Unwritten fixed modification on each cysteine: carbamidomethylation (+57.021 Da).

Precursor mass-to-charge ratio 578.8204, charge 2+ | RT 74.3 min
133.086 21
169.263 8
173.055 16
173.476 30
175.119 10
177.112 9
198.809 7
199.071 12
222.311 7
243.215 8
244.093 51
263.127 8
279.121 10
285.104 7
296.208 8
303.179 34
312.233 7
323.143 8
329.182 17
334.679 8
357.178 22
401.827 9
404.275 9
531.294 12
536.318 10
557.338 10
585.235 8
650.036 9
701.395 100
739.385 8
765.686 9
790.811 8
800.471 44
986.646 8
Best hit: N(deam)GALVGLLDGAR (98%)
Mods: deamidation on N1 | Intensity explained: 55% | Cleavages seen: 7 of 11
Peak labels:
701.395,y7
244.093,b3
800.471,y8
303.179,y3
357.178,b4
329.182,a4
173.055,b2
531.294,y5
175.119,y1

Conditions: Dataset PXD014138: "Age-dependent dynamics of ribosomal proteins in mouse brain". The sample under study is from Mus musculus. Sample details: strain: CD-1 IGS. The peptides come from proteins digested with trypsin. Measurements were performed with Orbitrap Fusion as the instrument.